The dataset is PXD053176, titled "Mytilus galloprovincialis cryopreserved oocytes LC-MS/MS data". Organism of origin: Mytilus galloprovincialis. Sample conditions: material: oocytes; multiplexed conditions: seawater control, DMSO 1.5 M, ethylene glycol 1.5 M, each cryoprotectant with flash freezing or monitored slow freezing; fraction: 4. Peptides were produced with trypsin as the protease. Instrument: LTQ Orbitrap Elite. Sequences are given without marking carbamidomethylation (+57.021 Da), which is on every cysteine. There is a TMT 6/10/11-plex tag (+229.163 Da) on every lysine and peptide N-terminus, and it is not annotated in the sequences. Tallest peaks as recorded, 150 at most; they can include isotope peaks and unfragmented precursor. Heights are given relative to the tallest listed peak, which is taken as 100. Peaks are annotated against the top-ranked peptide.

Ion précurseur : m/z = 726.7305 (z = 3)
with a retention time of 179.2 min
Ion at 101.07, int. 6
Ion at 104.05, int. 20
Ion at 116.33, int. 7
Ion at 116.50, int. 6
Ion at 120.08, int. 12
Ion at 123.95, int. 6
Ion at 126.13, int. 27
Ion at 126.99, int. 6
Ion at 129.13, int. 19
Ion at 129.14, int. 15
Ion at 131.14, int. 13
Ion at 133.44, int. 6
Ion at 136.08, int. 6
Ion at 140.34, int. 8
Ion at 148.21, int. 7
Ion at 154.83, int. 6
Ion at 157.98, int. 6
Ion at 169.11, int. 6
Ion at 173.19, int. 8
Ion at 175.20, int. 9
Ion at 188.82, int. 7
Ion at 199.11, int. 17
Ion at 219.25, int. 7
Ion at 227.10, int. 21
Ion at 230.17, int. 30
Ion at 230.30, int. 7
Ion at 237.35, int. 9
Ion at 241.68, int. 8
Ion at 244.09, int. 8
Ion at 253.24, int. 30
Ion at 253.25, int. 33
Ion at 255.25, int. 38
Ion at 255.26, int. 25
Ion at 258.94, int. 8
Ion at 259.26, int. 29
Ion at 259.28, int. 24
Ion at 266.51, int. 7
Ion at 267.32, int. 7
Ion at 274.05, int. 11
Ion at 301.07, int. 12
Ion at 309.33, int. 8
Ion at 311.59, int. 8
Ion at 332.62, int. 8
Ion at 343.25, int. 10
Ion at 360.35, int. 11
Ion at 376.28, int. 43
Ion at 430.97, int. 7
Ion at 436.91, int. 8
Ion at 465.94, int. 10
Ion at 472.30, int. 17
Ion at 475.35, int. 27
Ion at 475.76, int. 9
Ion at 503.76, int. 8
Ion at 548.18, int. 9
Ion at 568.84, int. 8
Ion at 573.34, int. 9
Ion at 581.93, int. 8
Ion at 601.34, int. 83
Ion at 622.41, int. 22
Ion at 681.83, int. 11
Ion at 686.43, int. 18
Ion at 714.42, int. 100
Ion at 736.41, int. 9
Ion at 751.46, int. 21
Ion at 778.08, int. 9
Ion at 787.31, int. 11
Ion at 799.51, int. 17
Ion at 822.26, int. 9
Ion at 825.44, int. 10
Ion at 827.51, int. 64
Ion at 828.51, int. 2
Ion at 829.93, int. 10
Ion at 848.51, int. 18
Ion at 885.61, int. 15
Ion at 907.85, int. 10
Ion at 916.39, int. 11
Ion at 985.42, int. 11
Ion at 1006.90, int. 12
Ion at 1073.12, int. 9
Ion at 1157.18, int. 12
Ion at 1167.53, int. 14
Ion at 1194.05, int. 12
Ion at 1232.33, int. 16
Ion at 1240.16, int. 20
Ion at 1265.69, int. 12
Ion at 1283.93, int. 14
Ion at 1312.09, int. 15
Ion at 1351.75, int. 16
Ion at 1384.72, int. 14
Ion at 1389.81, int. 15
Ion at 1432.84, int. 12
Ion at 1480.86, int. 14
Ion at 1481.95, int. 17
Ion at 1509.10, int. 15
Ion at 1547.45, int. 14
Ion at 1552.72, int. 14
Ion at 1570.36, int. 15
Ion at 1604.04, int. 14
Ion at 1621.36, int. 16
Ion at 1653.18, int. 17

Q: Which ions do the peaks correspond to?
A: {"101.07": "imm. Q", "104.05": "imm. M", "120.08": "imm. F", "126.13": "tag reporter", "129.13": "tag reporter", "129.14": "tag reporter", "131.14": "tag reporter", "230.17": "whole tag", "343.25": "b1", "376.28": "y1", "472.30": "b2", "475.35": "y2", "573.34": "a3", "601.34": "b3", "622.41": "y3", "686.43": "a4", "714.42": "b4", "751.46": "y4", "799.51": "a5", "827.51": "b5", "828.51": "b5+i", "848.51": "y5"}

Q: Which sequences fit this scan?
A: LEELLMQDEPEFVK
Match confidence: secure